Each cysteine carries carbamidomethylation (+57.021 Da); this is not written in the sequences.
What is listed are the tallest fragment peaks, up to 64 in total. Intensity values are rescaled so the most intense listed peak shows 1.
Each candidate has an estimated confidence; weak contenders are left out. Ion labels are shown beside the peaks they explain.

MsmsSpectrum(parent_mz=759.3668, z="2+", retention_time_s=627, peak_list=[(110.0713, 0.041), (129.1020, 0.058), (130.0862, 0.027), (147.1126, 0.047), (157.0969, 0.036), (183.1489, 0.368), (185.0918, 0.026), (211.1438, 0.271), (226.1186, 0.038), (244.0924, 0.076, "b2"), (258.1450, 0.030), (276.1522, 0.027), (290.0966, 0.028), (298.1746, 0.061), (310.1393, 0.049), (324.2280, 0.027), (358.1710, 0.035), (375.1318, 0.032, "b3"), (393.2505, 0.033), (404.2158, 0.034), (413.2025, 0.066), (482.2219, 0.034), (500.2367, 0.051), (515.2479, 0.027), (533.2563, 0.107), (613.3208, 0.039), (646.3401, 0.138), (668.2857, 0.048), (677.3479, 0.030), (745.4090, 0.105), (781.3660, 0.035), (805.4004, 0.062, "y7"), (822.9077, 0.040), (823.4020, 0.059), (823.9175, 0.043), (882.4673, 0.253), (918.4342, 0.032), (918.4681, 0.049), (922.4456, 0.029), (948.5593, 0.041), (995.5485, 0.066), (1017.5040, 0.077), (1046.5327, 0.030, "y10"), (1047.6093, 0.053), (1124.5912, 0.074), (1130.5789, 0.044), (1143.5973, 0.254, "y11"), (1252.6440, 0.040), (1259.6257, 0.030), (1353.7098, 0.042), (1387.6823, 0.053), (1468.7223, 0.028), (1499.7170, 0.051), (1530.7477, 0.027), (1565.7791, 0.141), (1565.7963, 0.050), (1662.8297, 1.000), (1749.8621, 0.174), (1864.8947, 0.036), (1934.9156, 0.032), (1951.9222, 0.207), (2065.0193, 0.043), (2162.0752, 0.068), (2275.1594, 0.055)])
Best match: QDMPGALTAEDITR
Reliability: 90%
Other contenders: none in contention
Error: -0.1 ppm; Explained intensity: 9%; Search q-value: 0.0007; Residues whose order the peaks leave open: Q1-D2, G5-L7, T8-R14

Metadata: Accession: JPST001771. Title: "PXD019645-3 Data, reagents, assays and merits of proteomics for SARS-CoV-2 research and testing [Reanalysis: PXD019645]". Conditions of this sample: material: cells. Digestion of the proteins employed trypsin. For these measurements the instrument was Orbitrap Fusion Lumos.